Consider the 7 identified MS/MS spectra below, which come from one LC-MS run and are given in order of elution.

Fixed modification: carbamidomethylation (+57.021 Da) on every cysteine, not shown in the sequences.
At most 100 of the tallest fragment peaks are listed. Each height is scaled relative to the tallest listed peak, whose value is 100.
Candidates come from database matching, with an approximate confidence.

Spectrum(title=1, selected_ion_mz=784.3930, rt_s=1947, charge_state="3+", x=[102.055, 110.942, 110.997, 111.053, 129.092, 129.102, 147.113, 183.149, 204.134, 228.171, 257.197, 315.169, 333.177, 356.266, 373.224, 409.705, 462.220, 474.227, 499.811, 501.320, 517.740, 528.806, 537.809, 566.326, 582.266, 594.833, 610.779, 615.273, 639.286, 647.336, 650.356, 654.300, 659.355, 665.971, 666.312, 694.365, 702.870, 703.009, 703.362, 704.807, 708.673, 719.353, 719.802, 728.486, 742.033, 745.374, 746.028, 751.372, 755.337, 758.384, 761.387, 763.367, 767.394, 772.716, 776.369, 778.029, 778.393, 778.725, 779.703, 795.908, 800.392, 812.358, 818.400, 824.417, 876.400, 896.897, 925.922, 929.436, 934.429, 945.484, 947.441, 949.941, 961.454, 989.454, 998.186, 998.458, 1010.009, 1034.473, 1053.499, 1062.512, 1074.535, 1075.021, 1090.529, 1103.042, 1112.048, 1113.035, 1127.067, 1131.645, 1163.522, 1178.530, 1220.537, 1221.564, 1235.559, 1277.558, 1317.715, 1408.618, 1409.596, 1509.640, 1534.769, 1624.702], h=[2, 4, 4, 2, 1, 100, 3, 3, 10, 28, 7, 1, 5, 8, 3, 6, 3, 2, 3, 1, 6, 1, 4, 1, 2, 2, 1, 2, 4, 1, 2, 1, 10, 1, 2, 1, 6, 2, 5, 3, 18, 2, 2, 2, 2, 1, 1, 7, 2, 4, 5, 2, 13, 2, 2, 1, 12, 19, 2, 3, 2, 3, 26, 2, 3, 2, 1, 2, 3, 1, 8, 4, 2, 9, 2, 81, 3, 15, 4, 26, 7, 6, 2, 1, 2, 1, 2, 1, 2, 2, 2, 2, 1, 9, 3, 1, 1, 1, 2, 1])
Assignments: 102.055 immonium E, 129.102 y1-H2O, 147.113 y1, 204.134 y2, 228.171 b2, 257.197 internal KK, 315.169 y3-H2O, 333.177 y3, 356.266 b3, 373.224 internal KPF, 409.705 y9^2, 462.220 y4, 474.227 y10^2, 501.320 internal KKPF, 517.740 y11^2, 528.806 b9-H2O^2, 537.809 b9^2, 566.326 b10^2, 582.266 y12^2, 594.833 b11^2, 610.779 y13^2, 639.286 y14^2, 647.336 y6, 650.356 b12-H2O^2, 659.355 b12^2, 694.365 b13-NH3^2, 702.870 b13^2, 704.807 y15^2, 708.673 y21^3, 719.353 internal PFKNTM, 728.486 b6, 751.372 y22^3, 755.337 y16^2, 758.384 b14-H2O^2, 761.387 y8, 767.394 b14^2, 778.393 precursor-H2O^3, 778.725 precursor-NH3^3, 795.908 b15^2, 800.392 y9-H2O, 812.358 y17^2, 818.400 y9, 824.417 b16^2, 876.400 y18^2, 929.436 y10-H2O, 945.484 b19^2, 947.441 y10, 949.941 y19^2, 989.454 y20-H2O^2, 998.458 y20^2, 1010.009 b20^2, 1034.473 y11, 1053.499 y21-H2O^2, 1062.512 y21^2, 1074.535 b21^2, 1103.042 b22^2, 1131.645 b10, 1163.522 y12, 1220.537 y13, 1277.558 y14, 1317.715 b12, 1408.618 y15, 1509.640 y16
Rank 1: VKKPFKNTMGGESEGGGGKEEGK
ID confidence: very high

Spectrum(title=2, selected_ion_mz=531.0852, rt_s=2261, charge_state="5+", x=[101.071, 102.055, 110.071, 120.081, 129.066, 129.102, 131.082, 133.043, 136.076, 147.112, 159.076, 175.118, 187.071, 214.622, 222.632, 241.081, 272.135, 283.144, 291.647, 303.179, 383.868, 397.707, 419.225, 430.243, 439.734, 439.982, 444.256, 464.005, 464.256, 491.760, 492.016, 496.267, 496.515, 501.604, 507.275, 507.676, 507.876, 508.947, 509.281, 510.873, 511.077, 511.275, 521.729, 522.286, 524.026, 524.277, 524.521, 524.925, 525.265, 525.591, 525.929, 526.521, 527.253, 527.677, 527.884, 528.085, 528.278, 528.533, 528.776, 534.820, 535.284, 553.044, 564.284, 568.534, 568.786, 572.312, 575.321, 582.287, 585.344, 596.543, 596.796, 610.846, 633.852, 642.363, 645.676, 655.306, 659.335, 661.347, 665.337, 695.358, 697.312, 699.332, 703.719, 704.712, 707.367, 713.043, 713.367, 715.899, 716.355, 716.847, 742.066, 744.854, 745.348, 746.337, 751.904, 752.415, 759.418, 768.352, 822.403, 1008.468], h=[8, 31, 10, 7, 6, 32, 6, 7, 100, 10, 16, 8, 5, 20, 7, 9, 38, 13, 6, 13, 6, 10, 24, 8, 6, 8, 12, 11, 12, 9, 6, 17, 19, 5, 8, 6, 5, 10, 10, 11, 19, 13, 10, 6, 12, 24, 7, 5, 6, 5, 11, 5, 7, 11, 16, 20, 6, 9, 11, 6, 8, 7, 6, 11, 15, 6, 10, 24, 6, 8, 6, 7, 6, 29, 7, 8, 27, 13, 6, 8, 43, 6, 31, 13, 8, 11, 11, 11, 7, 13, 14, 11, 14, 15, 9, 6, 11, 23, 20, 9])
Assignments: 101.071 immonium Q, 102.055 y1-H2O, 214.622 b3^2, 222.632 y4^2, 272.135 b4^2, 383.868 b10^3, 444.256 y4, 501.604 y16^3, 511.275 b9^2, 527.677 precursor-NH3^5, 572.312 y6, 575.321 y12^2, 610.846 y13^2, 703.719 y22^3, 707.367 b13-H2O^2, 713.043 b21^3, 716.355 b13^2, 742.066 y23^3, 751.904 y16^2
Rank 1: RRDDAPRPGQPGQAPRPAGVGAPART
ID confidence: high
Likely also present: TGSKVGEYADYGSQK [z=3] - 147.112 y1, 159.076 b2, 419.225 y4, 582.287 y5, 659.335 b7, 697.312 y6, 768.352 y7, 822.403 b8, 1008.468 b10

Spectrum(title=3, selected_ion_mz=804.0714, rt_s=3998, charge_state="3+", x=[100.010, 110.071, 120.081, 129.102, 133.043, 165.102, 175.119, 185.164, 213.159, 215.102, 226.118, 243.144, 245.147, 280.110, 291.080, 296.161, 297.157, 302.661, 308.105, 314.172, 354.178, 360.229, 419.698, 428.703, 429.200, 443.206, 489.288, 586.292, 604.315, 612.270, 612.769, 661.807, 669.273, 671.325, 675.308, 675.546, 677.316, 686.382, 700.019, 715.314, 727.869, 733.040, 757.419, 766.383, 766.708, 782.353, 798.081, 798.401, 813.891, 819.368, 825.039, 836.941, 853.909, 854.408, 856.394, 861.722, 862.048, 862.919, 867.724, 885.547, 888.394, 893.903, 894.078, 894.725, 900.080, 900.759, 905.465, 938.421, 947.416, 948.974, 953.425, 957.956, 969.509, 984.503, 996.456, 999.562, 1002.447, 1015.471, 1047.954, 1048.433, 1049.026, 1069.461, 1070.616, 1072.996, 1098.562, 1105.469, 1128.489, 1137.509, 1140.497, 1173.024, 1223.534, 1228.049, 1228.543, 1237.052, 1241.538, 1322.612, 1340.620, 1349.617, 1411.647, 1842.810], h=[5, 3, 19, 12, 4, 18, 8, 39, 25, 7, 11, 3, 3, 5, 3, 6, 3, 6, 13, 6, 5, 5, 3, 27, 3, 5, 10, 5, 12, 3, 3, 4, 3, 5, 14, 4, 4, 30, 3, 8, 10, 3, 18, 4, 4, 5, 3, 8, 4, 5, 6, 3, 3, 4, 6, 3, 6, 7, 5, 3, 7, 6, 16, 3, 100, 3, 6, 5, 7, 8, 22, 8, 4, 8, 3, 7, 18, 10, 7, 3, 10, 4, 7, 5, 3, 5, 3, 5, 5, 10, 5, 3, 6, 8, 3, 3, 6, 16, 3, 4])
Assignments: 110.071 immonium H, 175.119 y1, 215.102 b2, 296.161 b3-H2O, 314.172 b3, 443.206 b4, 612.270 b12-H2O^2, 612.769 b12-H2O^2 M+1, 661.807 b13-H2O^2, 686.382 y6, 757.419 y7, 798.081 precursor-H2O^3, 798.401 precursor-NH3^3, 836.941 y16^2, 853.909 b17-H2O^2, 854.408 b17-NH3^2, 862.919 b17^2, 905.465 y17^2, 938.421 b9, 948.974 y18^2, 984.503 y19^2, 999.562 y9, 1049.026 y20^2, 1069.461 b10, 1098.562 y21^2, 1140.497 b11, 1223.534 b12-H2O, 1241.538 b12, 1322.612 b13-H2O, 1340.620 b13, 1411.647 b14
Rank 1: [Acetyl]-ATVEASHEAMATVANKAPITAER
ID confidence: very high

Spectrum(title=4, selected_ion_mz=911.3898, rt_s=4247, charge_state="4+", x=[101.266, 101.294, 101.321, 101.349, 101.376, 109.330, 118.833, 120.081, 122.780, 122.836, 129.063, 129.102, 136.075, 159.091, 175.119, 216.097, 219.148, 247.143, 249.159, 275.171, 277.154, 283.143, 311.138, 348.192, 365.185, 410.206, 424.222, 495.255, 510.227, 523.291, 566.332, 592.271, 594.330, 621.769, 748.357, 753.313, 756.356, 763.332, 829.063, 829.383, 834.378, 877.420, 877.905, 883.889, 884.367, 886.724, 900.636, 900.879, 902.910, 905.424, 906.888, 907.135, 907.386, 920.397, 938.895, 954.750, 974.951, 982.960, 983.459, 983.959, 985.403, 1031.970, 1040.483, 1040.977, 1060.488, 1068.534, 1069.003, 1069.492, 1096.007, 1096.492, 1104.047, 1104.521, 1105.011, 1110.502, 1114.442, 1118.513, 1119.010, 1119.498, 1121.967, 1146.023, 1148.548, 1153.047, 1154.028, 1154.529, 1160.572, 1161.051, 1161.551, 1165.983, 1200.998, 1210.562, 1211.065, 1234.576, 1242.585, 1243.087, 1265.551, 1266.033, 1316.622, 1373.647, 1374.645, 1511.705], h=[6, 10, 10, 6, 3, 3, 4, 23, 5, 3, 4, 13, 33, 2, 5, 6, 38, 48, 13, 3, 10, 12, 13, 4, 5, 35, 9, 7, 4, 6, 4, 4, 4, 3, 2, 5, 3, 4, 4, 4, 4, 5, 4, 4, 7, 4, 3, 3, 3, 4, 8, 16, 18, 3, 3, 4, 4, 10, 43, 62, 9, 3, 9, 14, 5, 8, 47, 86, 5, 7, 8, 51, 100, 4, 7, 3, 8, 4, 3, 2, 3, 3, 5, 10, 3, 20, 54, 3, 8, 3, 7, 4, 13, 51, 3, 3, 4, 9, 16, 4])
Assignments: 136.075 immonium Y, 159.091 immonium W, 175.119 y1, 216.097 b2, 311.138 y5-H2O^2, 510.227 y4, 621.769 y10^2, 753.313 y6, 883.889 b15^2, 886.724 b23^3, 906.888 precursor-H2O^4, 907.135 precursor-NH3^4, 907.386 precursor-NH3^4 M+1, 920.397 b24^3, 938.895 y16^2, 954.750 y25^3, 985.403 y8, 1114.442 y9, 1121.967 b19^2, 1165.983 y20-NH3^2, 1200.998 b21^2
Rank 1: TNWTYDSAEARREADEMSESAKETMNEGYDR
ID confidence: high
Likely also present: VFYLAGNPDIEHPETMQQQQQQK [z=3] - 247.143 b2, 275.171 y2, 410.206 b3, 523.291 b4, 594.330 b5, 1373.647 y11

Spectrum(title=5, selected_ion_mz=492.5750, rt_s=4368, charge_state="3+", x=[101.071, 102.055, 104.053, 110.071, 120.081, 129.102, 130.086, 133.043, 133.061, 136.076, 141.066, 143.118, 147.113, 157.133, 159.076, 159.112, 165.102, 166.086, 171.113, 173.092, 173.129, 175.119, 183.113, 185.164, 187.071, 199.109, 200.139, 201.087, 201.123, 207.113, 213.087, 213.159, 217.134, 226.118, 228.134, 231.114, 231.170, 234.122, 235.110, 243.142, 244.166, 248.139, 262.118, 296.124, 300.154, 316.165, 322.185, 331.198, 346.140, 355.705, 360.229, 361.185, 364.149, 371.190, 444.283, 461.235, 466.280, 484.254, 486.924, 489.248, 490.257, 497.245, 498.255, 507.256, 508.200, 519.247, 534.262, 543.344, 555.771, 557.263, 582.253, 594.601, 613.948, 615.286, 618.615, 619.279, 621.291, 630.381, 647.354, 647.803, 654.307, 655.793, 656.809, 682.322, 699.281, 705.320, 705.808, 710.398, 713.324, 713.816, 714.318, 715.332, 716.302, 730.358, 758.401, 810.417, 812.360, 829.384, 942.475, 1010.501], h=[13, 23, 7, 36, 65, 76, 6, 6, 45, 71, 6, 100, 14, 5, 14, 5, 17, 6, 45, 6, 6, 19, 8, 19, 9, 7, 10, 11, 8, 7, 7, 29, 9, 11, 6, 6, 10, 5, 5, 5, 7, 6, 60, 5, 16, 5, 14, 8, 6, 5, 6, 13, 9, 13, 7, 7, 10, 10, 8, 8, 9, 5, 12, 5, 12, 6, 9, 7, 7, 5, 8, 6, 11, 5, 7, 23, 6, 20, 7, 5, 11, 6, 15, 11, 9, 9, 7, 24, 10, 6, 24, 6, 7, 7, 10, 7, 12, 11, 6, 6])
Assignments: 102.055 immonium E, 110.071 immonium H, 133.061 y1, 136.076 immonium Y, 143.118 a2, 171.113 b2, 296.124 y2, 300.154 b3, 322.185 internal LAH, 346.140 internal EAY-H2O, 364.149 internal EAY, 371.190 b4, 508.200 y4, 534.262 b5, 699.281 y6-NH3, 716.302 y6, 812.360 y7-NH3, 829.384 y7, 942.475 y8
Rank 1: AVEAYLLAHPDYN
ID confidence: very high

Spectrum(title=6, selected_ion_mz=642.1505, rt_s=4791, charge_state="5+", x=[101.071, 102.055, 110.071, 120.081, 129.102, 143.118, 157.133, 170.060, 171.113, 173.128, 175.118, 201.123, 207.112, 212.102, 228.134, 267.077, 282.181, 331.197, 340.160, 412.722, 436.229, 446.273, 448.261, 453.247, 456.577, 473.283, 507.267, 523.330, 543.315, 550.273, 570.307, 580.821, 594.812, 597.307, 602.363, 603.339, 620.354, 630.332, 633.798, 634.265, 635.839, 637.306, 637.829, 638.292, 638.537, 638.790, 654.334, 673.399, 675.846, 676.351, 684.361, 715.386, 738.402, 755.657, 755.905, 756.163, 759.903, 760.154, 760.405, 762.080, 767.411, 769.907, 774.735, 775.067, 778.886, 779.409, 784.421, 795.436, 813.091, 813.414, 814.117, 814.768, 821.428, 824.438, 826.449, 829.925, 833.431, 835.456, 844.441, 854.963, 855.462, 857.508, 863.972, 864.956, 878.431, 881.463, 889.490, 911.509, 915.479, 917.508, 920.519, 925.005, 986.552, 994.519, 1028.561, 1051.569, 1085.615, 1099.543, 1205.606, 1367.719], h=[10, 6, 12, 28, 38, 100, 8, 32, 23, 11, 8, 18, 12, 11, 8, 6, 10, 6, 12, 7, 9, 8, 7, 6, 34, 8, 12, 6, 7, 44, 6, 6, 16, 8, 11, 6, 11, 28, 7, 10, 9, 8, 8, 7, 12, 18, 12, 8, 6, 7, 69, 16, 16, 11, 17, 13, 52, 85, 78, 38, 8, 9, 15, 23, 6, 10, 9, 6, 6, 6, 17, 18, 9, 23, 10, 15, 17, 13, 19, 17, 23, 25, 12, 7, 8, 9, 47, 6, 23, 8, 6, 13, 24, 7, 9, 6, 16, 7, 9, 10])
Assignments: 101.071 immonium Q, 110.071 immonium H, 120.081 immonium F, 143.118 a2, 171.113 b2, 173.128 internal IS-CO, 175.118 y1, 201.123 internal IS, 212.102 internal PN, 228.134 internal GVA, 282.181 internal API, 340.160 internal PNQ, 412.722 b8^2, 453.247 b9-H2O^2, 456.577 y12^3, 473.283 y4, 570.307 y10-NH3^2, 597.307 internal PRNTQ, 620.354 y5, 635.839 y11^2, 654.334 internal PRNTQG, 675.846 y12-NH3^2, 676.351 y12-NH3^2 M+1, 684.361 y12^2, 715.386 b15^2, 738.402 y21^3, 762.080 y22^3, 767.411 b7, 784.421 y14^2, 814.117 y24^3, 824.438 b8, 844.441 y7, 854.963 b18-H2O^2, 855.462 b18-NH3^2, 863.972 b18^2, 889.490 y16^2, 911.509 b19-H2O^2, 915.479 y8, 920.519 b19^2, 925.005 y17^2, 1028.561 y9, 1051.569 b11, 1367.719 y12
Rank 1: GLPRNTQGVAGLGHAPISLPNQLASHFGLQR
ID confidence: very high

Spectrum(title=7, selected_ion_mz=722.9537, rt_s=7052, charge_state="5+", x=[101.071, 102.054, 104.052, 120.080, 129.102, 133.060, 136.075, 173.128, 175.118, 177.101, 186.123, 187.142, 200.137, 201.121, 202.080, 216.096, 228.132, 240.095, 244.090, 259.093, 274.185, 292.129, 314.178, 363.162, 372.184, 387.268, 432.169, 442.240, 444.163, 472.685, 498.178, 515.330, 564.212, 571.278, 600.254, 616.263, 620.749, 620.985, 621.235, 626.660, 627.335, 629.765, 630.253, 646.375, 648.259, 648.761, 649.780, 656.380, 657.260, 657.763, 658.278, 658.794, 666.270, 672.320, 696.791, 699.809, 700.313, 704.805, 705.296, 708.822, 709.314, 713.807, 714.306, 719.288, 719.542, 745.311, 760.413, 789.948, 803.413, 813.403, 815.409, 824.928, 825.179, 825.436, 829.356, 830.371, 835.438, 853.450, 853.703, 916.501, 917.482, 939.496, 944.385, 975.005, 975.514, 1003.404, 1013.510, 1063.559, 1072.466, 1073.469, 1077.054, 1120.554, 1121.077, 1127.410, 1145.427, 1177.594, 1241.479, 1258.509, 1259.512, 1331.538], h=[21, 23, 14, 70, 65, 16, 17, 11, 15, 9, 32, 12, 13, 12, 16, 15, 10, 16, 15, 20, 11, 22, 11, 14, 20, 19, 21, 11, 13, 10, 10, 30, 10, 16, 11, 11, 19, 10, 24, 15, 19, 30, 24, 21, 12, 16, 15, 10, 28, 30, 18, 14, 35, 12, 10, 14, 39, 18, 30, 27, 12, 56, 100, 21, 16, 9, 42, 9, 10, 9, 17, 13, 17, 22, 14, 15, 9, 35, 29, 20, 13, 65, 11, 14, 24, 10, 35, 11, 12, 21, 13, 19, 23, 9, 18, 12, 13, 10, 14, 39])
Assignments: 101.071 a1, 102.054 immonium E, 104.052 immonium M, 120.080 immonium F, 175.118 y1, 240.095 b2-NH3, 274.185 y2, 292.129 internal SGF, 363.162 internal SGFA, 372.184 internal GSNI, 387.268 y3, 498.178 b4-NH3, 515.330 y4, 626.660 y16^3, 646.375 y5, 719.542 precursor-NH3^5, 760.413 y6, 916.501 y8, 939.496 y16^2, 975.005 y17^2, 975.514 y17^2 M+1, 1063.559 y9, 1077.054 y19^2, 1120.554 y20^2, 1127.410 b10-H2O, 1145.427 b10, 1241.479 b11-NH3, 1258.509 b11, 1259.512 b11 M+1
Rank 1: QQEEENEGSNILSGFAPEFLKEAFGVNMQIVR
ID confidence: high

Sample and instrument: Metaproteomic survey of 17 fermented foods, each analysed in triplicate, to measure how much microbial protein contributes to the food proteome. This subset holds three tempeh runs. Sample conditions: material: tempeh; extract: SDS lysate, S-Trap tryptic peptides. Protease for the digest: trypsin. How were the spectra acquired? On Orbitrap Exploris 480, using HCD.